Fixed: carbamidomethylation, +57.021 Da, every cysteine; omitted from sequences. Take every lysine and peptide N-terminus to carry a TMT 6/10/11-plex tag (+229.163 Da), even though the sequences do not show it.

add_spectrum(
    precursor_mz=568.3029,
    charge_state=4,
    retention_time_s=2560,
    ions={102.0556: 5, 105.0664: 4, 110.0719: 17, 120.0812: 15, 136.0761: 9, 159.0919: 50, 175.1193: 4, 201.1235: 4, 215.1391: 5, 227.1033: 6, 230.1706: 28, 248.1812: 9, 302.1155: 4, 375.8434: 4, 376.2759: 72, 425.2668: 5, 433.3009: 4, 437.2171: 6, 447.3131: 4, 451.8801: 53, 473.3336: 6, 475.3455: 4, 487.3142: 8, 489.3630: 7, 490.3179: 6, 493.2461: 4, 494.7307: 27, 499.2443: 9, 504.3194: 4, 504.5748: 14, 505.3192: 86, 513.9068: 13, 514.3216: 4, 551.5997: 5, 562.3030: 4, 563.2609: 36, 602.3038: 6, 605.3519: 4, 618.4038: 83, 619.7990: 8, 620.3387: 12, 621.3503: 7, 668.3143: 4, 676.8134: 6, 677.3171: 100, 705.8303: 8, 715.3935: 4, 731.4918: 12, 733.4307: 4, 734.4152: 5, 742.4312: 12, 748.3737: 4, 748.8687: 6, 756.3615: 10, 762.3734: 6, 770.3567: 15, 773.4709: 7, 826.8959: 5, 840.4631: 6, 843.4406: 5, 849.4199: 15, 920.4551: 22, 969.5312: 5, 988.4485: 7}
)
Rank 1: ERDQDDHIDWLLEK
Match confidence: 99%
Mods: only the fixed ones
Elemental formula: C94[13C]8H158N24[15N]2O32
Precursor mass error: +3.5 ppm
Matched intensity: 69%
Cleavages seen: 9 of 13
Residues whose order the peaks leave open: E1-D5
Fragment annotation: 376.2759 y1 | 505.3192 y2 | 618.4038 y3 | 731.4918 y4 | 437.2171 b5++ | 988.4485 b6 | 494.7307 b6++ | 563.2609 b7++ | 375.8434 b7+++ | 619.7990 b8++ | 677.3171 b9++ | 451.8801 b9+++ | 770.3567 b10++ | 513.9068 b10+++ | 826.8959 b11++ | 551.5997 b11+++ | 668.3143 b9-H2O++ | 302.1155 int(DW) | 102.0556 E immonium | 110.0719 H immonium | 159.0919 W immonium | 230.1706 cleaved tag

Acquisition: In terms of species, the sample is from Rattus norvegicus. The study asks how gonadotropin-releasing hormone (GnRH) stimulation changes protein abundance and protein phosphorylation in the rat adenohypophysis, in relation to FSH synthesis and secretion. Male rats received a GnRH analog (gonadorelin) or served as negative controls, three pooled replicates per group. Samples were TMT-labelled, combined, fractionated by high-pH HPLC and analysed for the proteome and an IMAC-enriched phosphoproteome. Sample details: material: adenohypophysis; multiplexed conditions: negative control and GnRH (gonadorelin) treated. Proteolysis: trypsin. The measurements used Q Exactive HF as the mass spectrometer and HCD for fragmentation.